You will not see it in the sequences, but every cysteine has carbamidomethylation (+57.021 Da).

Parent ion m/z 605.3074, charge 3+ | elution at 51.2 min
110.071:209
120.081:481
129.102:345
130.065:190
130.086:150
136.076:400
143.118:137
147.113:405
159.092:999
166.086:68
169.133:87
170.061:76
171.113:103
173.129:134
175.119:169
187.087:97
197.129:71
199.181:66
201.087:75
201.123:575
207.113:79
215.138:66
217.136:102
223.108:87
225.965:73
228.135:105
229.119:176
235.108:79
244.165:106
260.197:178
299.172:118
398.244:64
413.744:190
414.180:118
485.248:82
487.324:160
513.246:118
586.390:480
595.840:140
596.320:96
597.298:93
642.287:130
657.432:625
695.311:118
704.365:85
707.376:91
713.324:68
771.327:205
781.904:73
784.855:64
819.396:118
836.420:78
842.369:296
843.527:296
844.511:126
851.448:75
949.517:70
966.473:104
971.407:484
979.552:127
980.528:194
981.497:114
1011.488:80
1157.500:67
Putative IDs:
- FEHVEEAEWAVQVLK [99%]
Modified residues: none
Theoretical neutral mass: 1812.9046 Da
Mass error: -2.4 ppm
Matched intensity: 63%
Cleavages seen: 11 of 14
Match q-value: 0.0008
Stretches of unproven order: F1-H3, Q12-V13
Peak identities: 147.113: y1 | 260.197: y2 | 487.324: y4 | 244.165: y4++ | 586.390: y5 | 657.432: y6 | 414.180: b3 | 513.246: b4 | 642.287: b5 | 771.327: b6 | 842.369: b7 | 971.407: b8 | 1157.500: b9 | 129.102: y1-H2O | 130.086: y1-NH3 | 413.744: y7-NH3++ | 485.248: a4 | 143.118: int(AV-CO) | 171.113: int(AV) | 201.087: int(EA) | 201.123: int(VE-CO) | 228.135: int(VQ) | 229.119: int(VE) | 299.172: int(AVQ) | 110.071: imm(H) | 120.081: imm(F) | 159.092: imm(W)

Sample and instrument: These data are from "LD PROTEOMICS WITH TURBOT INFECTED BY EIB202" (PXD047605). organism=Scophthalmus maximus. The proteins underwent trypsin digestion. Spectra were recorded on Q Exactive HF using HCD fragmentation.